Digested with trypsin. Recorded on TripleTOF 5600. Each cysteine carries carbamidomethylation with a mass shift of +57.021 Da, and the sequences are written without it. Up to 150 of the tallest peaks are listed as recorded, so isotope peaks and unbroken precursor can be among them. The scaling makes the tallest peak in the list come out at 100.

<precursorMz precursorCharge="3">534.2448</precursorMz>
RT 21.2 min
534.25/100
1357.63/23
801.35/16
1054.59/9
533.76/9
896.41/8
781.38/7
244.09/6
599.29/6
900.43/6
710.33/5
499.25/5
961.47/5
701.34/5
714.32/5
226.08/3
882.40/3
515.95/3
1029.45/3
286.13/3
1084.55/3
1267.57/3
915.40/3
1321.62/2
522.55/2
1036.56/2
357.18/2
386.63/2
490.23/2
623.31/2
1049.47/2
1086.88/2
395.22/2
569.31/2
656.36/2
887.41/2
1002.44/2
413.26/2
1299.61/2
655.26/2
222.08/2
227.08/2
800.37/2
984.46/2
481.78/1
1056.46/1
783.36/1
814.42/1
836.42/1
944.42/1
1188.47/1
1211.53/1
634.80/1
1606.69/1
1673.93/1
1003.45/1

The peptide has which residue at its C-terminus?
K, that is, lysine.

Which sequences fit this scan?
{"DQAEKEVSDWEHK": "almost certain, 99%"}

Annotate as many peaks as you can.
m/z 534.25: p+++
m/z 1357.63: y11
m/z 801.35: y6
m/z 244.09: b2
m/z 599.29: y4
m/z 900.43: y7
m/z 714.32: y5
m/z 226.08: b2-H2O
m/z 882.40: y7-H2O
m/z 1029.45: y8
m/z 887.41: b8
m/z 1002.44: b9
m/z 800.37: b7
m/z 783.36: b7-NH3
m/z 634.80: y10-H2O++
m/z 1003.45: b9 M+1

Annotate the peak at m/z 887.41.
The peak at m/z 887.41 belongs to b8, i.e. the first 8 residues (DQAEKEVS), charge 1+.

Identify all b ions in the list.
b2, b7, b8 and b9.

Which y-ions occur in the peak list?
y4, y5, y6, y7, y8 and y11.

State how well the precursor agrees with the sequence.
The mass error is -2.5 ppm, as the calculated m/z is 534.2461.